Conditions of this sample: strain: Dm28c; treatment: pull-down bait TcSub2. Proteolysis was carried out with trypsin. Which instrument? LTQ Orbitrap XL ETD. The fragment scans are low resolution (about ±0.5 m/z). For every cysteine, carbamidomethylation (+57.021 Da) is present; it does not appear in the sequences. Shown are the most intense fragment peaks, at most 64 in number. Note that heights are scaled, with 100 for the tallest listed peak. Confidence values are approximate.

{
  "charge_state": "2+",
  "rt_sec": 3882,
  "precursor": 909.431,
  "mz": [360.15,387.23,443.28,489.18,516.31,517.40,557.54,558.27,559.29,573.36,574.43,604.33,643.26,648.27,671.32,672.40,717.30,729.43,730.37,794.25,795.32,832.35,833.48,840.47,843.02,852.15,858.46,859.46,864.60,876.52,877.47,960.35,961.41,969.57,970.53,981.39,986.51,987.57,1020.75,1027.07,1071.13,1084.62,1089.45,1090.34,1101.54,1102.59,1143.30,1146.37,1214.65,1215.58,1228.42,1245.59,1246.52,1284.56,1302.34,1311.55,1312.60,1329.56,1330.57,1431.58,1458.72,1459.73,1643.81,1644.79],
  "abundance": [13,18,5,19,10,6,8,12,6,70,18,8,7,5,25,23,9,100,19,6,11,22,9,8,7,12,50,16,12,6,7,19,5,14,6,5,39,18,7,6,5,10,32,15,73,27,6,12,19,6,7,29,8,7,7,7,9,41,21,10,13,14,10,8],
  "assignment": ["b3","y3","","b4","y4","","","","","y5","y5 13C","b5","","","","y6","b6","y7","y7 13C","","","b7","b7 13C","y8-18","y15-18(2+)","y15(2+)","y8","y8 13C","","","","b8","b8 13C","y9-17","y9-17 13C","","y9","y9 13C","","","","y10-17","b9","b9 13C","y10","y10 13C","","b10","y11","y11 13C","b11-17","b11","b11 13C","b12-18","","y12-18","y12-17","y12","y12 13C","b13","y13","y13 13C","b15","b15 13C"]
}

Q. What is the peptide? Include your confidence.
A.
1) DPFES[Formyl]IDQEGVGELVR (probable)

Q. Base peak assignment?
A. For m/z 729.43, the assignment is y7: the last 7 residues (GVGELVR), charge 1+.

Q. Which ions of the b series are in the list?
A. b3, b4, b5, b6, b7, b8, b9, b10, b11, b13 and b15.

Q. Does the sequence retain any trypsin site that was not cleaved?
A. Missed sites: 0.